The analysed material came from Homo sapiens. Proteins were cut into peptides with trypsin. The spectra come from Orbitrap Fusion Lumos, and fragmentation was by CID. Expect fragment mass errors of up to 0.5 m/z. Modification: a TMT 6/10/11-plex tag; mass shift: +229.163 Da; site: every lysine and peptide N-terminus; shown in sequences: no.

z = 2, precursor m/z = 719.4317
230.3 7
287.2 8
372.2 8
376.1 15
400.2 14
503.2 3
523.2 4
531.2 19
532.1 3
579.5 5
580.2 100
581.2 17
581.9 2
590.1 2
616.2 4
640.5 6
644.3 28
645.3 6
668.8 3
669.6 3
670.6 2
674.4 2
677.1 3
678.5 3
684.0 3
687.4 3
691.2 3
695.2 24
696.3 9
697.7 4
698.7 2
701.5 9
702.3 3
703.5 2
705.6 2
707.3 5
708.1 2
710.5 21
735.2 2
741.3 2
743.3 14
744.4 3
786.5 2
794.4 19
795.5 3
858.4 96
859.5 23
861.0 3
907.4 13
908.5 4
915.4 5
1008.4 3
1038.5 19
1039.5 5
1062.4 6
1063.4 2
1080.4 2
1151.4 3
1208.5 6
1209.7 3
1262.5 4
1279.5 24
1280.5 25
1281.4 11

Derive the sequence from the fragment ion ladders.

The precursor m/z of 719.4317 at charge 2+ translates to a neutral mass of 1436.849 Da.

The y ladder begins at 19.018 (water plus a proton) and is read from the C-terminus:
y1 376.1: +357.1 = K(+229.16)
y2 523.2: +147.1 = F
y3 580.2: +57.0 = G
y4 695.2: +115.0 = D
y5 794.4: +99.2 = V
y6 907.4: +113.0 = L/I
y7 1038.5: +131.1 = M
From: last y ion; to: whole peptide (MH+); difference: 399.4 = tentatively A + V, or G + L/I, after taking off the terminal +229.16, order unknown

b ladder (N-terminus first), start = proton (1.007):
b1 287.2: +286.2 = G with the terminal +229.16
b2 400.2: +113.0 = L/I
b3 531.2: +131.0 = M
b4 644.3: +113.1 = L/I
b5 743.3: +99.0 = V
b6 858.4: +115.1 = D
b7 915.4: +57.0 = G
b8 1062.4: +147.0 = F
From the end of the b ladder to the whole peptide (MH+, less water): 357.4 = K(+229.16)

The peptide GIMLVDGFK is the match, with a theoretical mass of 1436.847 Da. The mass differences alone cannot distinguish L from I.

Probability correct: 99%
Fragment annotation: y3 = 580.2 | b6 = 858.4 | b4 = 644.3 | y4 = 695.2 | b6 isotope = 859.5 | precursor-H2O^2 = 710.5 | b3 = 531.2 | y7 = 1038.5 | y5 = 794.4 | y3 isotope = 581.2 | y1 = 376.1 | b5 = 743.3 | b2 = 400.2 | y6 = 907.4 | y4 isotope = 696.3 | b1 = 287.2 | a2 = 372.2 | b8 = 1062.4 | b4 isotope = 645.3 | y7 isotope = 1039.5 | b7 = 915.4 | y6 isotope = 908.5 | y2 = 523.2 | b3 isotope = 532.1 | y5 isotope = 795.5 | a3 = 503.2 | b5 isotope = 744.4 | b8 isotope = 1063.4